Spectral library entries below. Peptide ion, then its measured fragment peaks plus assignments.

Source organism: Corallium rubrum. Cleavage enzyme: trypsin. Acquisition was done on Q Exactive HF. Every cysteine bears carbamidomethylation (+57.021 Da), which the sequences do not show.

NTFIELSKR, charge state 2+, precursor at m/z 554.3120
110.072 17
111.056 5
112.087 5 Imm-R-NH3
116.071 3
120.081 100 Imm-F
126.056 4
127.087 17
129.066 21
129.103 32
130.087 17
130.097 3
136.076 33
141.065 3
141.103 3
143.082 36
143.118 5
147.113 15
153.067 3
155.082 9
170.037 3
170.093 3
171.077 31
171.113 5
172.072 3
173.129 5 int(LS-CO)
175.119 76 y1
181.062 3
183.113 4 int(LS-H2O)
187.145 5
188.103 49 a2
193.097 4
198.087 22 b2-H2O
199.181 5
201.099 4
201.124 4 int(LS)
210.027 8
212.104 5
213.728 3
215.140 5
216.098 55 b2
221.129 23 int(TF-CO)
231.113 4 int(TF-H2O)
233.166 22 int(FI-CO)
237.124 13
240.098 4
244.168 3
249.124 14 int(TF)
261.159 3 int(FI)
271.177 9
296.137 3
317.162 6
318.146 4
319.140 3
345.153 20 b3-H2O
363.169 19 b3
390.248 20 y3
467.299 12
486.310 3 y4-NH3
503.332 31 y4
614.363 4 y5-H2O
632.264 4
632.374 82 y5
745.457 80 y6
892.529 57 y7
952.533 3
Est. probability: 0.99

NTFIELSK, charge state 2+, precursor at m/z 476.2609
111.056 14
120.081 100 Imm-F
126.055 24
129.066 37
129.103 60 y1-H2O
130.087 34 y1-NH3
136.076 14
143.082 81
147.113 54 y1
153.066 4
170.093 16
171.077 78
181.060 3
186.093 4
188.103 89 a2
198.088 26 b2-H2O
199.072 5 b2-NH3
201.124 3 int(LS)
203.118 5
215.140 15 int(IE-CO)
216.098 44 b2
216.134 26 y2-H2O
217.119 3 y2-NH3
221.129 40 int(TF-CO)
231.114 30 int(TF-H2O)
233.166 38 int(FI-CO)
234.145 100 y2
243.134 35 int(IE)
244.134 3
249.124 10 int(TF)
257.092 3
259.109 20
261.160 35 int(FI)
267.079 4
272.171 4
285.087 25
287.104 11
312.157 11
317.160 15
318.145 21
319.142 4
329.222 4 y3-H2O
330.173 4
345.154 11 b3-H2O
346.141 13 b3-NH3
347.229 63 y3
356.220 6 int(IEL)
363.167 4 b3
372.192 6 int(FIE-H2O)
390.202 41 int(FIE)
458.260 27 y4-H2O
503.289 5 int(FIEL)
542.262 5
589.357 81 y5
736.426 55 y6
847.457 12
Est. probability: 0.99